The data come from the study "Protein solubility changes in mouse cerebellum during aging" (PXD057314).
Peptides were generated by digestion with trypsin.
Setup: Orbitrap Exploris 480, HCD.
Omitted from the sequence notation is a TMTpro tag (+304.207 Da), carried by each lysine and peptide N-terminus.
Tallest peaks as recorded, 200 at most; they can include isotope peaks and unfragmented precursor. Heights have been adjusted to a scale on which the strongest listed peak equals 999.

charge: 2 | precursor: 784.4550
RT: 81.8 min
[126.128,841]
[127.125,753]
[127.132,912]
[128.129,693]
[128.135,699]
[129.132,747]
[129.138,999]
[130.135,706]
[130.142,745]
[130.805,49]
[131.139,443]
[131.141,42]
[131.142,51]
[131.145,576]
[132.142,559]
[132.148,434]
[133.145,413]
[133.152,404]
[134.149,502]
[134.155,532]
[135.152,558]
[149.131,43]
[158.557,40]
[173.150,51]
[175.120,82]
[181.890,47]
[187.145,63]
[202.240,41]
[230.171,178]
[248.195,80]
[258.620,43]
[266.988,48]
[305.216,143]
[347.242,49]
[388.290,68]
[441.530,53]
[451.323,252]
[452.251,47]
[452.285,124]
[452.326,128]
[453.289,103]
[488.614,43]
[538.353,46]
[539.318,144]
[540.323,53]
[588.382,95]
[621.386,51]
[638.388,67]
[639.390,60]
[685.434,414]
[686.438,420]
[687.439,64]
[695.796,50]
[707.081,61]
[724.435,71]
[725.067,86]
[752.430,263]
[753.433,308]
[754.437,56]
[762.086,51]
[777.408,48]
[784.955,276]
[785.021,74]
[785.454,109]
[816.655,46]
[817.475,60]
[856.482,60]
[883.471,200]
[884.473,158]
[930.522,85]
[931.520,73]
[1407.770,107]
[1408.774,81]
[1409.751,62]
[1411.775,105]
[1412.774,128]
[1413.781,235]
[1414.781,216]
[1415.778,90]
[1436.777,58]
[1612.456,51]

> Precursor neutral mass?
A neutral mass of 1566.895 Da follows from (m/z − 1.00728) × 2.

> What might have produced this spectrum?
{"FSVNMPHK": "99%"}

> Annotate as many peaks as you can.
- reporter, 126.128
- reporter, 127.125
- reporter, 127.132
- reporter, 128.129
- reporter, 128.135
- reporter, 129.132
- reporter, 129.138
- reporter, 130.135
- reporter, 130.142
- reporter, 131.139
- reporter, 131.141
- reporter, 131.142
- reporter, 131.145
- reporter, 132.142
- reporter, 132.148
- reporter, 133.145
- reporter, 133.152
- reporter, 134.149
- reporter, 134.155
- reporter, 135.152
- cleaved tag, 305.216
- y1+, 451.323
- b1+, 452.285
- y1+ isotope, 452.326
- b2+, 539.318
- b2+ isotope, 540.323
- y2+, 588.382
- b3+, 638.388
- y3+, 685.434
- a4+, 724.435
- b4+, 752.430
- b5+, 883.471
- b5+ isotope, 884.473
- y5+, 930.522
- y5+ isotope, 931.520

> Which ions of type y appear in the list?
y1, y2, y3 and y5.

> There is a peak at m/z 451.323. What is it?
m/z 451.323 corresponds to y1+, i.e. the last residue (K), charge 1+.